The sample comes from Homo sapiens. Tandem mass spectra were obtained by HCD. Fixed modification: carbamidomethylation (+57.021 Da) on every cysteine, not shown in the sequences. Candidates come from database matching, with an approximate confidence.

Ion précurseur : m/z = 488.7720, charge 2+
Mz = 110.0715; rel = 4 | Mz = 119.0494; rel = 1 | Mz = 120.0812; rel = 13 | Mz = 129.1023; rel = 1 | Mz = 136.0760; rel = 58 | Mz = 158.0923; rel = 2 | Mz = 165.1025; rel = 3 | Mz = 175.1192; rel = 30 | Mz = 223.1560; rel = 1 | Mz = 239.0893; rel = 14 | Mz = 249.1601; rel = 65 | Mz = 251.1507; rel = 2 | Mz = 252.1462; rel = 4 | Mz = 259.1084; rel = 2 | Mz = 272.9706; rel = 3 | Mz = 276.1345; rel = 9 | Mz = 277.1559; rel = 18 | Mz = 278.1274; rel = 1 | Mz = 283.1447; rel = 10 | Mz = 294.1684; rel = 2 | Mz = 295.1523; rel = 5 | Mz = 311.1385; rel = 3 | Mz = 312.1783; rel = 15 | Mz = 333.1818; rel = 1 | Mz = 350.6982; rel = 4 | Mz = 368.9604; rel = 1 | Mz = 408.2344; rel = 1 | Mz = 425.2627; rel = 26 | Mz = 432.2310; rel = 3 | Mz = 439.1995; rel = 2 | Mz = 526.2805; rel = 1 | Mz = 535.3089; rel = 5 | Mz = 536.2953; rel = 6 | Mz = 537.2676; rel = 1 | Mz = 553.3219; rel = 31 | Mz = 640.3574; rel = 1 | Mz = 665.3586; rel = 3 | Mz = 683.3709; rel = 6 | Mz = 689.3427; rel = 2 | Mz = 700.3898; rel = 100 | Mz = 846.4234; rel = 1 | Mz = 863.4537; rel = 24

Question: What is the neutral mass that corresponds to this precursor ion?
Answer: 975.529 Da, which is the difference m/z − 1.00728 multiplied by 2.

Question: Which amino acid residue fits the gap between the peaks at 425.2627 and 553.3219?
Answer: Here the gap is 128.0592, a match for glutamine (Q) with its residue mass of 128.0586.

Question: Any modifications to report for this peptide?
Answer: No modification to report.

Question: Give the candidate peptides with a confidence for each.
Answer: IYFQLHR
ID confidence: high

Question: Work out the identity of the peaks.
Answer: y1 175.1192; y2 312.1783; y3 425.2627; y4 553.3219; y5 700.3898; y5^2+ 350.6982; y6 863.4537; y6^2+ 432.2310; b2 277.1559; y1-NH3 158.0923; y2-H2O 294.1684; y2-NH3 295.1523; y3-NH3 408.2344; y4-H2O 535.3089; y4-NH3 536.2953; y6-NH3 846.4234; a2 249.1601; int(LH-CO) 223.1560; int(LH) 251.1507; int(FQ) 276.1345; int(YF-CO) 283.1447; int(YF) 311.1385; int(YFQ) 439.1995; int(FQLH) 526.2805; imm. H 110.0715; imm. F 120.0812; imm. Y 136.0760

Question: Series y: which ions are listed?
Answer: y1, y2, y3, y4, y5 and y6.

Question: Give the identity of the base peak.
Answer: The annotation at m/z 700.3898 is y5, which stands for the last 5 residues (FQLHR), charge 1+.